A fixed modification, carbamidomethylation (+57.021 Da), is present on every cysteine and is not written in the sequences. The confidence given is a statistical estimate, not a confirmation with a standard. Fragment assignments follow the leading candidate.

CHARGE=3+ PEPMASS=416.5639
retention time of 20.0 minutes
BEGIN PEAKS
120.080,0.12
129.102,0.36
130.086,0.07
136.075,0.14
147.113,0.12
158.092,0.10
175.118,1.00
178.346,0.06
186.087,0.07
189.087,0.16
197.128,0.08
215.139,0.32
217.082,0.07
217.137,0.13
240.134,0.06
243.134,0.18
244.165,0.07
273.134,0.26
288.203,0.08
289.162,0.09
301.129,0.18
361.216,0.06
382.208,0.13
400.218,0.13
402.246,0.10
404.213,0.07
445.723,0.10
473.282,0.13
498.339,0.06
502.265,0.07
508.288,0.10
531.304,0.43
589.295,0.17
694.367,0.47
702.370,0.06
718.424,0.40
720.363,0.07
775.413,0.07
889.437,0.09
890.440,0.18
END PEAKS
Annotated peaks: 120.08 is imm F, 158.09 is y1-NH3, 175.12 is y1, 189.09 is a2, 217.08 is b2, 361.22 is y3, 508.29 is y4, 718.42 is y6
Best hit: SEGQKPIFSVR [99%]
PTMs: none; Bonds covered: 5 of 10; Order not fixed by the main ion series: S1-E2, G3-K5, P6-I7, S9-V10

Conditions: Sample organism: Arabidopsis thaliana. Conditions of this sample: material: whole seedlings; time: 11 days old. Digestion of the proteins employed trypsin. The instrument in this experiment was Orbitrap Fusion Lumos; ions were fragmented by HCD.